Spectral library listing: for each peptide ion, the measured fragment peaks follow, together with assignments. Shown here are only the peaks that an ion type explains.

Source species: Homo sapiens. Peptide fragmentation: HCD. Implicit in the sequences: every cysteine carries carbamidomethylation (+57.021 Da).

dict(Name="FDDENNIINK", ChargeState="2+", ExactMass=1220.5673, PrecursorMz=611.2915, moz=[120.08,129.10,130.09,147.11,217.08,228.13,235.11,244.13,245.08,261.16,263.10,341.22,342.18,374.24,378.13,473.17,487.32,601.37,715.41,718.23,844.46,959.48,1074.51], relInt=[999,244,90,195,61,69,300,91,41,445,298,73,72,302,137,59,40,96,186,35,120,426,299], assignment=["imm. F","y1-H2O+","y1-NH3+","y1+","internal DE-CO","internal NI","a2+","y2-NH3+","internal DE","y2+","b2+","internal NII","internal NNI","y3+","b3+","internal DENN","y4+","y5+","y6+","b6-NH3+","y7+","y8+","y9+"])
Probability correct: 0.99